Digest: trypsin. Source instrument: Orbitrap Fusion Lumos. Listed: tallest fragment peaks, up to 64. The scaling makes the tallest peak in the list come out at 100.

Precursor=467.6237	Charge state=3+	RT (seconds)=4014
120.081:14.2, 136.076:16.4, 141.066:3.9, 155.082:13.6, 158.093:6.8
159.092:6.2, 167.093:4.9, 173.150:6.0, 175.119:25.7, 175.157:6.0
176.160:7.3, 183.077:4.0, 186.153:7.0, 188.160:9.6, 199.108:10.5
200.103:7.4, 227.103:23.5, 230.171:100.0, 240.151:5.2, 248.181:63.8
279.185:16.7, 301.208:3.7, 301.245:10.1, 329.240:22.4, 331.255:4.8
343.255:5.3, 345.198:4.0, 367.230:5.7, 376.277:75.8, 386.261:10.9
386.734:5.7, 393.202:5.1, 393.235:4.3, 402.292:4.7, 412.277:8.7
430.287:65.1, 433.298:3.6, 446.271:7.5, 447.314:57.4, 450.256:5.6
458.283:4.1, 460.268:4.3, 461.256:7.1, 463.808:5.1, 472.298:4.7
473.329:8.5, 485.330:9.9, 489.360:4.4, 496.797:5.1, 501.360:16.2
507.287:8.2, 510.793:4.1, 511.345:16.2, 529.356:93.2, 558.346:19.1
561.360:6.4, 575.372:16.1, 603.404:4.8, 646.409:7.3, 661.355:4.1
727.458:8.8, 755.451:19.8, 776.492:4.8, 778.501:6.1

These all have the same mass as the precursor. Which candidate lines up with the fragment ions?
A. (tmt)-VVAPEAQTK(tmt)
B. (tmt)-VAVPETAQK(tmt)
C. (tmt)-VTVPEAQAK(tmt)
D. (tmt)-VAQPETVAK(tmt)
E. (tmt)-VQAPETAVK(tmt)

C; (tmt)-VTVPEAQAK(tmt). Ion types: b and y; matched: 2 for A, 3 for B, 8 for C, 3 for D and 2 for E.

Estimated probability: 99%
Annotation: 199.108 is internal PE-CO; 200.103 is internal AQ; 227.103 is internal PE; 230.171 is tag ion; 301.245 is a1+; 329.240 is b1+; 376.277 is y1+; 402.292 is a2+; 412.277 is b2-H2O+; 430.287 is b2+; 447.314 is y2+; 501.360 is a3+; 511.345 is b3-H2O+; 529.356 is b3+; 558.346 is y3-NH3+; 575.372 is y3+; 646.409 is y4+; 727.458 is a5+; 755.451 is b5+